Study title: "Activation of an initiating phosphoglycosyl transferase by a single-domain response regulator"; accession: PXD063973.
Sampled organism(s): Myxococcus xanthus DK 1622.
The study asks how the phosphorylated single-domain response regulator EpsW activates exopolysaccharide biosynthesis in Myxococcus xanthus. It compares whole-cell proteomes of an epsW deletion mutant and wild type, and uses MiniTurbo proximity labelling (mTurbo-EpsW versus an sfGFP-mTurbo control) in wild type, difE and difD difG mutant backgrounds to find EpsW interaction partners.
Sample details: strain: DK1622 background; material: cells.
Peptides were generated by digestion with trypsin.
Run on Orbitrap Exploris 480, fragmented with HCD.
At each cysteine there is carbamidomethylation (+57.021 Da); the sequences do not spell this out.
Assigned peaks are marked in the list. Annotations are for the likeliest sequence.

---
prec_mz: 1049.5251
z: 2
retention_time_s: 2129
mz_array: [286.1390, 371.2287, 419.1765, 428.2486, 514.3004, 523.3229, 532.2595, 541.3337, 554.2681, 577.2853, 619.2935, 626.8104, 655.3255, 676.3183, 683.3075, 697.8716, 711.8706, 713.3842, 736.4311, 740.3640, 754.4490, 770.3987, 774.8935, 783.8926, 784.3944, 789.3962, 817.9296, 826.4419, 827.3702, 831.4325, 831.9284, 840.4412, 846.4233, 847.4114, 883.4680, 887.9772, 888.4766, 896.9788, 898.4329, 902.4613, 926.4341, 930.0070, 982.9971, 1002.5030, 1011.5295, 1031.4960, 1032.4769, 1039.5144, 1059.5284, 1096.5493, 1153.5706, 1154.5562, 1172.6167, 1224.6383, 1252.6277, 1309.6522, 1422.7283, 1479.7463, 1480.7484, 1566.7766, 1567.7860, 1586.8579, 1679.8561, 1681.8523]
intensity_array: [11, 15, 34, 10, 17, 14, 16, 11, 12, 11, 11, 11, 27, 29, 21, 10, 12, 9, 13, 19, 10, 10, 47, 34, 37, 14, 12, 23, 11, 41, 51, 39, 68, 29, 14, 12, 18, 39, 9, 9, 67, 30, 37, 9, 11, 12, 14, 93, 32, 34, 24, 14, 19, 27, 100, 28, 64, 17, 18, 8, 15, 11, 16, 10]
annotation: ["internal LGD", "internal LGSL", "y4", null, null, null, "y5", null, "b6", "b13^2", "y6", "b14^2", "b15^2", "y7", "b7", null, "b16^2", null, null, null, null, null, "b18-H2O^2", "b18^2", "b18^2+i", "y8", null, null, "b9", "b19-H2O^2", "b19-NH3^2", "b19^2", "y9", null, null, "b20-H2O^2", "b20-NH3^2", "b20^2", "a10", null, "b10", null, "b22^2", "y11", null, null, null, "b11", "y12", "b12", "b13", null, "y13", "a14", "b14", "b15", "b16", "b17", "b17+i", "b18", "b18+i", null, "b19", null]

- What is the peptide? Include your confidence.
  PGGARDEGSVLGGVGLGSLLGDD (99%)